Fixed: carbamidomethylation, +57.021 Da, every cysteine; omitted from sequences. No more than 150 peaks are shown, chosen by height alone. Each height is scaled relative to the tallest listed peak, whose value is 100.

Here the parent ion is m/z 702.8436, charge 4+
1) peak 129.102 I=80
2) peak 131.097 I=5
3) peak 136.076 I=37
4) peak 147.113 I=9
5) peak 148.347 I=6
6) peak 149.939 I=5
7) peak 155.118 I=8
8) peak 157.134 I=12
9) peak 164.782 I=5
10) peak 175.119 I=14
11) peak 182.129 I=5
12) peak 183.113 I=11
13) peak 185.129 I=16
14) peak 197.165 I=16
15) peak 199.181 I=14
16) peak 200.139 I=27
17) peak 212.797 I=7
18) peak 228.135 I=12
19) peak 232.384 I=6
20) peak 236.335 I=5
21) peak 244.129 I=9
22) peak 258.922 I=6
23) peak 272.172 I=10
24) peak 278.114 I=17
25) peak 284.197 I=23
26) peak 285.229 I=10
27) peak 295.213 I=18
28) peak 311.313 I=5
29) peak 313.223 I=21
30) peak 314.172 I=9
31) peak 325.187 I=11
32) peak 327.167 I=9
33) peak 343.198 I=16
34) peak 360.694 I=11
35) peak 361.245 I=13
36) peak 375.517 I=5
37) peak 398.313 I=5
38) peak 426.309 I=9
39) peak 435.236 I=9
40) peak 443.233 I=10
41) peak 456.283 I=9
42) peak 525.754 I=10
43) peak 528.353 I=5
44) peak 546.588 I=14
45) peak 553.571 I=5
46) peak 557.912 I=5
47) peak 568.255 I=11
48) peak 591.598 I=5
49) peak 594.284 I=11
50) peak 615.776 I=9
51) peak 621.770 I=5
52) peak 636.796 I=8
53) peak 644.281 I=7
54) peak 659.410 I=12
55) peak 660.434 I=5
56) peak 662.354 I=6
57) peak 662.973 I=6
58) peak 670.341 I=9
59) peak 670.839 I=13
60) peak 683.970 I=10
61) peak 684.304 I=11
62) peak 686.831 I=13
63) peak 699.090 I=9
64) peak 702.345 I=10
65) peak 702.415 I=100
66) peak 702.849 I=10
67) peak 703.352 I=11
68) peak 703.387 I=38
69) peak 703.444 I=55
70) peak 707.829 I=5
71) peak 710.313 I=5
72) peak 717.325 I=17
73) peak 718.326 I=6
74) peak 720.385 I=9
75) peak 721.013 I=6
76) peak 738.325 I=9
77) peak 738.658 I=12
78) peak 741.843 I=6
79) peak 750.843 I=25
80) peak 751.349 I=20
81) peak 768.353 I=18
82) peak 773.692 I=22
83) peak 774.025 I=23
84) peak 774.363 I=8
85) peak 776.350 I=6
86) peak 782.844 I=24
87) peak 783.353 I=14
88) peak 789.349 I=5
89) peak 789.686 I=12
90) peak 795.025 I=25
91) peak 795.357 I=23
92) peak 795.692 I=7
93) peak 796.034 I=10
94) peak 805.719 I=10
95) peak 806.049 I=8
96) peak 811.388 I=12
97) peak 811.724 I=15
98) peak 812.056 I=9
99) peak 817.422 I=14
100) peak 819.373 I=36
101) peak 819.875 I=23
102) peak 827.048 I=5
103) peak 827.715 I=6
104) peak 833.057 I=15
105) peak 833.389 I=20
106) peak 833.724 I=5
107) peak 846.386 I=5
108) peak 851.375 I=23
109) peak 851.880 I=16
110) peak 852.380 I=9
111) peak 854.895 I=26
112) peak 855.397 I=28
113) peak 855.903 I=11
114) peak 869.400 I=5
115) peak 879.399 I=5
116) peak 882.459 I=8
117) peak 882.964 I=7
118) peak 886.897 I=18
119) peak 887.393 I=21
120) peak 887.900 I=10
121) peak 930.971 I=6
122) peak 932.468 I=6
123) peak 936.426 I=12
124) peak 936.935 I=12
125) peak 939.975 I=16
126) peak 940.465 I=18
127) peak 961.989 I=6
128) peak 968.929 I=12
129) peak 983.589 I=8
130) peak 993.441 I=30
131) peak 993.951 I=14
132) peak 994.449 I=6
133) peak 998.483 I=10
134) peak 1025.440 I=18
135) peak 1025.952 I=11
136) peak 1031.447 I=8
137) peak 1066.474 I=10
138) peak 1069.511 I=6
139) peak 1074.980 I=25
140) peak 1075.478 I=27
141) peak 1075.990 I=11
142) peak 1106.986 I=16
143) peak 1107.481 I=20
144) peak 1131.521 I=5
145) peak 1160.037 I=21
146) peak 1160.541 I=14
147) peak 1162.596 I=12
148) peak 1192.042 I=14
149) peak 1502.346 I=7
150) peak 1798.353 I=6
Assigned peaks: 175.12: y1; 272.17: y2; 435.24: y3; 720.39: y5; 360.69: y5(2+); 525.75: y9(2+); 594.28: y10(2+); 782.84: y13(2+); 851.38: y14(2+); 886.90: y15(2+); 591.60: y15(3+); 1025.44: y17(2+); 683.97: y17(3+); 1106.99: y18(2+); 738.33: y18(3+); 1192.04: y20(2+); 795.03: y20(3+); 200.14: b2; 313.22: b3; 426.31: b4; 750.84: y13-CH4SO(2+); 819.37: y14-CH4SO(2+); 854.90: y15-CH4SO(2+); 1074.98: y18-CH4SO(2+); 1160.04: y20-CH4SO(2+); 182.13: b2-H2O; 183.11: b2-NH3; 295.21: b3-H2O; 285.23: a3; 398.31: a4; 702.85: parent(4+); 284.20: internal IIG; 136.08: imm Y; 684.30: y17(3+) M+1; 738.66: y18(3+) M+1; 751.35: y13-CH4SO(2+) M+1; 795.36: y20(3+) M+1; 795.69: y20(3+) M+2; 796.03: y20(3+) M+3; 819.88: y14-CH4SO(2+) M+1; 851.88: y14(2+) M+1; 852.38: y14(2+) M+2; 855.40: y15-CH4SO(2+) M+1; 855.90: y15-CH4SO(2+) M+2; 887.39: y15(2+) M+1; 887.90: y15(2+) M+2; 1075.48: y18-CH4SO(2+) M+1; 1107.48: y18(2+) M+1; 1160.54: y20-CH4SO(2+) M+1
Sequence: KAIIGLYNYAHEM(ox)THGASDREYPR (prob. 0.99)
Modified residues: oxidation on M13 | Precursor mass error: +0.1 ppm | Share of listed intensity explained: 40% | Bonds covered: 14 of 23 | Taxon: Homo sapiens

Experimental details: Material from Homo sapiens was analysed. Recorded for this sample: clinical group: histologically normal; time: fetal; material: ovary; extract: basic reversed-phase peptide fractionation; method: basic reversed-phase fractionation, LTQ Orbitrap Elite; fraction: 13. Digest: trypsin. The spectra were recorded with HCD fragmentation.